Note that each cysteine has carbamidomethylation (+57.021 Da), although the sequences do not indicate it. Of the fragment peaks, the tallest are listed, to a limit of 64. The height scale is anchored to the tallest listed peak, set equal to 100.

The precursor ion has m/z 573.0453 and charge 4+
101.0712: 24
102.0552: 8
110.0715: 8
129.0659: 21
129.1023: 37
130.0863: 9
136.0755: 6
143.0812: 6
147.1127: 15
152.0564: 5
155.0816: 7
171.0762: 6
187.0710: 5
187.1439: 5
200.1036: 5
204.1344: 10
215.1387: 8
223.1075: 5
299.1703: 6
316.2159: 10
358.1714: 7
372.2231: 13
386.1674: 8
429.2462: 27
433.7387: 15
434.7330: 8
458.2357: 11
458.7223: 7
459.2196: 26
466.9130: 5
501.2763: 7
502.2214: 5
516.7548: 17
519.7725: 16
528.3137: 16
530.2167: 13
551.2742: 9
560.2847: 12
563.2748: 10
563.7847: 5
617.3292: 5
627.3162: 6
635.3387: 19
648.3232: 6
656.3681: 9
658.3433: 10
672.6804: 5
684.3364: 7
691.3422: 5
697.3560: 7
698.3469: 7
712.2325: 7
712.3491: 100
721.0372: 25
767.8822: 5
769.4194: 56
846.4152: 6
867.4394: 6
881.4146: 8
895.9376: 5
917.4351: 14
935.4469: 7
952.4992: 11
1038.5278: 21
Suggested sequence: GAAGEP[+15.9949]GKAGERGVP[+15.9949]GPP[+15.9949]GAVGPAGK
Confidence: 65%
Precursor neutral mass: 2288.152 Da
Peaks accounted for:
a2+ 101.0712
imm(E) 102.0552
b2+ 129.0659
y1-H2O+ 129.1023
y1-NH3+ 130.0863
internal AA 143.0812
y1+ 147.1127
internal GP 155.0816
internal P[+15.9949]G 171.0762
internal GE 187.0710
b3+ 200.1036
y2+ 204.1344
internal P[+15.9949]GK 299.1703
a5+ 358.1714
y4+ 372.2231
b5+ 386.1674
y5+ 429.2462
y10++ 433.7387
y6+ 528.3137
b14++ 627.3162
y21+++ 635.3387
y8+ 656.3681
b8+ 684.3364
y23+++ 697.3560
b16++ 712.3491
y24+++ 721.0372
y9+ 769.4194
y21++ 952.4992

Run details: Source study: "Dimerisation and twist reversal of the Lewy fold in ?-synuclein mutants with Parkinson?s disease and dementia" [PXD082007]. Sampled organism(s): Homo sapiens. Conditions of this sample: material: brain; extract: sarkosyl-insoluble fraction; method: label-free LC-MS/MS, Q Exactive Plus. The digesting enzyme was trypsin. Fragmentation was done with HCD.